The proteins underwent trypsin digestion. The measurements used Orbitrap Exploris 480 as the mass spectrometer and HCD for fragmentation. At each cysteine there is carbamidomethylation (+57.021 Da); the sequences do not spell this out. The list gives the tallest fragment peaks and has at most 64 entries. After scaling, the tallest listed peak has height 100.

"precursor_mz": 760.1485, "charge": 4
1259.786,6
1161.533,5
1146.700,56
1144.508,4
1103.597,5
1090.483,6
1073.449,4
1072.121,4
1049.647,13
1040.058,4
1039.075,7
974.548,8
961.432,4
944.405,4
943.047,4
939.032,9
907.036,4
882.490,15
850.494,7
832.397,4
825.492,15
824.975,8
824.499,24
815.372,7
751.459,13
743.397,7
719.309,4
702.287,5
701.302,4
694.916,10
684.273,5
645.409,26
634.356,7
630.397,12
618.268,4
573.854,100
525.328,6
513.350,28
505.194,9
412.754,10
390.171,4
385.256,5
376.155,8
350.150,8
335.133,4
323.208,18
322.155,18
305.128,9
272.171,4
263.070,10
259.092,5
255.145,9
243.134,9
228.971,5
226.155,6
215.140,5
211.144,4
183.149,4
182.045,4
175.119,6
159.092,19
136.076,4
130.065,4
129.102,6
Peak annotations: y10++ (573.854), y10+ (1146.700), y4+ (513.350), y7+ (824.499), Imm-W (159.092), a2+ (322.155), int PPK (323.208), y15++ (882.490), y13++ (751.459), y9+ (1049.647), y11++ (630.397), y12++ (694.916), int DM[Oxidation] (263.070), y7++ (412.754), int LE (243.134), y16++ (939.032), int DM[Oxidation]LE (505.194), int LDM[Oxidation] (376.155), y17++ (974.548), y14++ (824.975), b2+ (350.150), int PPKPVD (634.356), b7-NH3+ (815.372), y18++ (1039.075), y15-CH4SO++ (850.494), int PK (226.155), y1+ (175.119), y11+ (1259.786), y9++ (525.328), b9+ (1090.483), y3+ (385.256), int EE (259.092), int TL (215.140), b6-NH3+ (702.287), y19++ (1103.597), Imm-Y (136.076), b5+ (618.268), y16-CH4SO++ (907.036), int M[Oxidation]LE (390.171), b6-H2O+ (701.302), int IP (211.144), int YNG (335.133), b7+ (832.397), b6+ (719.309), int IP-CO (183.149), b9-NH3+ (1073.449)
Candidate peptides:
  WYNGPTLEEALDM[Oxidation]LEIPPKPVDKPLR - secure
Monoisotopic mass: 3036.5630 Da | Precursor error: +0.6 ppm | Order not shown by the fragments: W1-Y2, N3-P5, P18-K19, P20-D22, P24-L25